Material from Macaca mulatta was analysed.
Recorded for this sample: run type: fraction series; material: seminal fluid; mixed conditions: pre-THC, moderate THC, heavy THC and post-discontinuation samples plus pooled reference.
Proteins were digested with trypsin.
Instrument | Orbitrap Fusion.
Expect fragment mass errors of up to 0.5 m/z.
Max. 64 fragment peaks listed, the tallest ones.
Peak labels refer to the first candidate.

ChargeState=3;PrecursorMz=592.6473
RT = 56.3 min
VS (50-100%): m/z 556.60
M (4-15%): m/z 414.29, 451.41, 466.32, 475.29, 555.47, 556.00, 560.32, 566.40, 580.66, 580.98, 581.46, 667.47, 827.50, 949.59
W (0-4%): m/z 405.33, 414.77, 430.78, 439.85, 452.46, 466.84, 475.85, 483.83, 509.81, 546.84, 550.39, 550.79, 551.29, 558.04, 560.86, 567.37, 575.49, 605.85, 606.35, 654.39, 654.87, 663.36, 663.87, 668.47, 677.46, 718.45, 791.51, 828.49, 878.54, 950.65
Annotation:
451.41: y1 +K(tmtpro)
566.40: y2 +D
667.47: y3 +T
827.50: y4 +C(cam)
414.29: y4++
878.54: b5
949.59: b6 +A
475.29: b6++
555.47: b7++ +C(cam)
605.85: b8++ +T
663.36: b9++ +D
466.32: b6-H2O++
452.46: y1 isotope
567.37: y2 isotope
668.47: y3 isotope
828.49: y4 isotope
950.65: b6 isotope
Likeliest peptide: (tmtpro)-VC(cam)LNSAC(cam)TDK(tmtpro)
Probability: 99%
Close rivals: none
PTMs: a TMTpro tag on the N-terminus, carbamidomethylation on C2, carbamidomethylation on C7 and a TMTpro tag on K10 | Formula: C61[13C]14H128N16[15N]4O24S2 | Error: -0.1 ppm | Bonds covered: 5 of 9 | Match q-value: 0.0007 | Protein: Uncharacterized protein (LOC709999, A0A1D5R6E7) | Protein's organism: Macaca mulatta